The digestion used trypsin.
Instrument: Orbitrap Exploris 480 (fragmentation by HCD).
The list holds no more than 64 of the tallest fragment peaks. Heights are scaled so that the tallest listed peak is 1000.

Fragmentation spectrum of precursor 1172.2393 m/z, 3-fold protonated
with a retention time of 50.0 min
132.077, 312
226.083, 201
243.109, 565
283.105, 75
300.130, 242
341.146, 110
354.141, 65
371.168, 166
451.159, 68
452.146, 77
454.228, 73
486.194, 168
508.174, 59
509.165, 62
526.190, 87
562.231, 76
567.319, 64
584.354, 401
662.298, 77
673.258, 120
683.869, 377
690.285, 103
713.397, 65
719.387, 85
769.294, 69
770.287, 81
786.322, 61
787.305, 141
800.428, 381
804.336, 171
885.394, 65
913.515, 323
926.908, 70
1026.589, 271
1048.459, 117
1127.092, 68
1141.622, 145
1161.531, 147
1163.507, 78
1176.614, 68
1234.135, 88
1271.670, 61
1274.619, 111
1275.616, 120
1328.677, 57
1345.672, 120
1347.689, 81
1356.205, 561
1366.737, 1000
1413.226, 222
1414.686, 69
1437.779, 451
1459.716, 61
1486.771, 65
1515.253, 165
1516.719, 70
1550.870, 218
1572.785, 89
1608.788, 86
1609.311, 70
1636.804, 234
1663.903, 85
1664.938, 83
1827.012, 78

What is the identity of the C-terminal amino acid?
It is arginine (R).

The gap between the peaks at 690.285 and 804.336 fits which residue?
Observed 114.051, residue mass 114.043, matched to asparagine (N).

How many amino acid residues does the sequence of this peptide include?
32 residues long.

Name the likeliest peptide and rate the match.
NQGADGFNPFDVMASHYIIAPQDIISEPLQAR
Reliability: 99%

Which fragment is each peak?
1366.737	y12+
243.109	b2+
1356.205	y24++
1437.779	y13+
584.354	y5+
800.428	y7+
683.869	y12++
913.515	y8+
1026.589	y9+
300.130	b3+
1636.804	y30++
1413.226	y25++
1550.870	y14+
226.083	b2-NH3+
804.336	b8+
486.194	b5+
371.168	b4+
1515.253	y27++
1141.622	y10+
787.305	b8-NH3+
673.258	b7-NH3+
1048.459	b10+
341.146	int. PQD
690.285	b7+
1572.785	y28++
1234.135	y22++
526.190	b6-NH3+
719.387	y13++
1347.689	y24-NH3++
1827.012	y16+
283.105	b3-NH3+
454.228	int. PQDI
1176.614	y21++
1127.092	y20++
713.397	y6+
354.141	b4-NH3+
1486.771	y26++
567.319	y5-NH3+
786.322	b8-H2O+

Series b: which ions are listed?
b2, b3, b4, b5, b7, b8 and b10.